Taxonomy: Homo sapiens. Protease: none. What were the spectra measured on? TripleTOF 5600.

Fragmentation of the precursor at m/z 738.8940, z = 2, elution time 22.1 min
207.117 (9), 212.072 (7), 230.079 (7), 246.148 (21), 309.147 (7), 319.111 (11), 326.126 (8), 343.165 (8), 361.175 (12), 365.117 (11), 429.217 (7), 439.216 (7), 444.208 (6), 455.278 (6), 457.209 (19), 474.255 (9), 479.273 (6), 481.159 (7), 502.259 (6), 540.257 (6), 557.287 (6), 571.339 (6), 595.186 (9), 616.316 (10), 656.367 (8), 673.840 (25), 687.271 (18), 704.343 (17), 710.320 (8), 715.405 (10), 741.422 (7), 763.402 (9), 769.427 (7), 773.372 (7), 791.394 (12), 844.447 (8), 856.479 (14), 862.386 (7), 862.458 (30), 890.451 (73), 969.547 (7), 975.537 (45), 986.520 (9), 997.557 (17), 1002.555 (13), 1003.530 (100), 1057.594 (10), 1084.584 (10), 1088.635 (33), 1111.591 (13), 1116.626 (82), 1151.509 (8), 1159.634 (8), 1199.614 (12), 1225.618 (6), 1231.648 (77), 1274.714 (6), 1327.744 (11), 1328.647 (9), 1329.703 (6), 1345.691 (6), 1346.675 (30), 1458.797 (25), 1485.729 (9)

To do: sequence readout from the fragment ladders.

The precursor ion (m/z 738.8940, charge 2+) has a neutral mass of 1475.773 Da.

Beginning at water plus a proton (19.018), read the y ions from the C-terminus:
y2 246.148: +227.130 = a gap (could be A + R, or L/I + N, or Q + V, in either order)
y3 361.175: +115.027 = D
y4 474.255: +113.080 = L/I
y ion 1057.594: +583.339 = a gap that this step does not resolve
y ion 1329.703: +272.109 = a gap that this step does not resolve
Gap from the last y ion to MH+: 147.08 = F

b series, N-terminal end first, starting from the mass of a proton (1.007):
b ion 704.343: +703.336 = a gap that this step does not resolve
b ion 791.394: +87.051 = S
b ion 890.451: +99.057 = V
b ion 1003.530: +113.079 = L/I
b ion 1116.626: +113.096 = L/I
b ion 1231.648: +115.022 = D
b ion 1345.691: +114.043 = N
The gap from the last b ion to the whole peptide (MH+, less water) is 113.08, which corresponds to L/I

Between the cleavages of b 704.343 and y 1057.594, by the precursor mass: 284.15 = a gap (could be Q + R, in either order)

That gives F[272.109][284.15]SVLLDNL; these steps do not settle the rest. Mass does not tell L from I, so L stands for either.

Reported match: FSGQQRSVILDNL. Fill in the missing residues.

SGQ weighs 272.112, for the gap of 272.109.
QR weighs 284.160, for the gap of 284.15.
Peptide mass: 1475.773 Da (calculated).

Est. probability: 99%
Peak labels: 1003.530 is b9+; 1116.626 is b10+; 1231.648 is b11+; 890.451 is b8+; 975.537 is a9+; 1088.635 is a10+; 862.458 is a8+; 246.148 is y2+; 704.343 is b6+; 791.394 is b7+; 361.175 is y3+; 616.316 is b11++; 1057.594 is y9+; 474.255 is y4+; 207.117 is a2+; 986.520 is b9-NH3+; 1328.647 is b12-NH3+; 343.165 is y3-H2O+; 656.367 is y12-H2O++; 230.079 is int(DN); 773.372 is b7-H2O+; 1345.691 is b12+; 1329.703 is y12+; 1225.618 is y11-NH3+; 502.259 is b9++